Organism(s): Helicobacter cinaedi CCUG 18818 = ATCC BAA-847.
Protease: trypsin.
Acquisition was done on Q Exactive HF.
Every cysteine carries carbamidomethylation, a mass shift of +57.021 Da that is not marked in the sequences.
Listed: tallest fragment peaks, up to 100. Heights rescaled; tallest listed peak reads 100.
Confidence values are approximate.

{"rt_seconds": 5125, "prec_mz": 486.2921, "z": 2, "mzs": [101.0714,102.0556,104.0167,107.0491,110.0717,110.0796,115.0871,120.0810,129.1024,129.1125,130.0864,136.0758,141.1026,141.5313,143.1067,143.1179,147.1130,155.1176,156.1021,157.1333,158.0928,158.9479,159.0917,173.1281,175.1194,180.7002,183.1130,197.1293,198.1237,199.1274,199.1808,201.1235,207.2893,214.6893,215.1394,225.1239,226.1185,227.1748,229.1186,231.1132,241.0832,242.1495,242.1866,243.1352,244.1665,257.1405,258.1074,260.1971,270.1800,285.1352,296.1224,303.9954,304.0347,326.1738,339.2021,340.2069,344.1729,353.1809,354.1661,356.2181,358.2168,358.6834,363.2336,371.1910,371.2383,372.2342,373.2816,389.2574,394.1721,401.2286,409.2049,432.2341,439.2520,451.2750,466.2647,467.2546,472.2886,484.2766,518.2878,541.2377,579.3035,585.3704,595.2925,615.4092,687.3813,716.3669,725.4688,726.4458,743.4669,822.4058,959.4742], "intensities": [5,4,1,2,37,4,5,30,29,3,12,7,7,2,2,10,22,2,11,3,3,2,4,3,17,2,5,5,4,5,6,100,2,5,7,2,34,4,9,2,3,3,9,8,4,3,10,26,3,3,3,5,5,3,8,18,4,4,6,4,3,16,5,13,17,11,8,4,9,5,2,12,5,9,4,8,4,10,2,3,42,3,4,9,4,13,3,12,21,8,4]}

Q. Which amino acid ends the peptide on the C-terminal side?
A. Lysine [K].

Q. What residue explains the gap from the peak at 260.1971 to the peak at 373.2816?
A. The interval measures 113.0845 and matches leucine or isoleucine (L/I), residue mass 113.0841.

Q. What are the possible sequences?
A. DIQEIIIK (prob. 0.99)

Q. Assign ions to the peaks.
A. 101.0714 immonium Q; 102.0556 immonium E; 129.1024 y1-H2O+; 130.0864 y1-NH3+; 147.1130 y1+; 201.1235 a2+; 229.1186 b2+; 242.1866 y2-H2O+; 260.1971 y2+; 353.1809 IQE-H2O internal; 356.2181 EII internal; 363.2336 y6-H2O++; 371.1910 IQE internal; 372.2342 y6++; 373.2816 y3+; 484.2766 IQEI internal; 615.4092 y5+; 726.4458 y6-NH3+; 743.4669 y6+